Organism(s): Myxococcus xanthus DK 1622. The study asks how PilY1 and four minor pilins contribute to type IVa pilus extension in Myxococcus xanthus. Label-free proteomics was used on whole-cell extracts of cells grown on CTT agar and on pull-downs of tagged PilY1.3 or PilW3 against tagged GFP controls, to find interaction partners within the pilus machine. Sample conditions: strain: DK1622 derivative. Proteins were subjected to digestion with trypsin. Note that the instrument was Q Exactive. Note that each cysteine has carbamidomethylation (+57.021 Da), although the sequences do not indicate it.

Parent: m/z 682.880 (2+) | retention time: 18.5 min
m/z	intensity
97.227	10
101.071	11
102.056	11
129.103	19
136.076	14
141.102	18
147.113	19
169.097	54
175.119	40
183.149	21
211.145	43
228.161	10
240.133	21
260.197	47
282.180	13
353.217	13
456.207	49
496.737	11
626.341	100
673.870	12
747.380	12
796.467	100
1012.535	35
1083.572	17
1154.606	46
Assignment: IPAATDPARPDLK
Match probability: 0.99
Chemical formula: C60H101N17O19
Theoretical neutral mass: 1363.7460 Da
Share of listed intensity explained: 84%
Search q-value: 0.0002
Protein: Organic solvent tolerance protein (MXAN_2708, Q1D8U8)
Residues the ladder does not order: T5-D6, P7-D11
Ion assignments: 129.103 (y1-18), 141.102 (internal PA-28), 147.113 (y1), 169.097 (internal PA), 183.149 (a2), 211.145 (b2), 240.133 (internal PAA), 260.197 (y2), 282.180 (b3), 353.217 (b4), 456.207 (internal PAATD), 626.341 (y12^2+), 673.870 (precursor-18^2+), 796.467 (y7), 1012.535 (y9), 1083.572 (y10), 1154.606 (y11)